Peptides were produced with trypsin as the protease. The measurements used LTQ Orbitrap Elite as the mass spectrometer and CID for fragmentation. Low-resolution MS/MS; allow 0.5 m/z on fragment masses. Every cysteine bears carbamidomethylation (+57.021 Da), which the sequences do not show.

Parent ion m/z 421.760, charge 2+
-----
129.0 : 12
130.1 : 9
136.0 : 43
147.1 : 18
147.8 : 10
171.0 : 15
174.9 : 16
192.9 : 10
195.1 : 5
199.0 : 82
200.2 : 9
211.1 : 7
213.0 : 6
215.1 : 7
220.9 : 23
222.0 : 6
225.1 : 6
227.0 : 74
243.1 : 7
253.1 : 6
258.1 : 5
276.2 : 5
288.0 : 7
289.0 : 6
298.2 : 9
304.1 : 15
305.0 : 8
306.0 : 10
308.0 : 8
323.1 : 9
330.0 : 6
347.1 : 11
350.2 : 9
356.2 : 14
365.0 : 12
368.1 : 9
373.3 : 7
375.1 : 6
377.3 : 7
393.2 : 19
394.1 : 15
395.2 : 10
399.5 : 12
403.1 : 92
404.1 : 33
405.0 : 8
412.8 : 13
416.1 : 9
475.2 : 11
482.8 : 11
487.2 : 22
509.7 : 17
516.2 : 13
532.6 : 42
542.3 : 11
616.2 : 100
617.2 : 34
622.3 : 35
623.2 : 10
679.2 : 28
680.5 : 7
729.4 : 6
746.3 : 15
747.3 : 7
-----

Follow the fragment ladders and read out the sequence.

Precursor m/z 421.760, charge 2+, neutral mass 841.505 Da.

For the y series, read from the C-terminus and start from water plus a proton (19.018):
y1 174.9: +155.9 = R
y2 288.0: +113.1 = L/I
y3 416.1: +128.1 = K/Q
y4 487.2: +71.1 = A
y5 616.2: +129.0 = E
y6 729.4: +113.2 = L/I
MH+ minus the last y ion: 113.1 = L/I

The b-ion series, read from the N-terminus, with a start of 1.007 (one proton):
b2 227.0: +226.0 = tentatively E + P, or L/I + L/I, order unknown
b3 356.2: +129.2 = E

The peptide assignment is ILEAQLR, for which the calculated mass is 841.502 Da. The steps do not tell L from I or K from Q, so the letters chosen there are not shown by the ladders.

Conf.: 99%
Peak assignments: 616.2 = y5, 199.0 = a2, 227.0 = b2, 617.2 = y5+i, 487.2 = y4, 174.9 = y1, 356.2 = b3, 412.8 = p-H2O^2, 416.1 = y3, 288.0 = y2, 729.4 = y6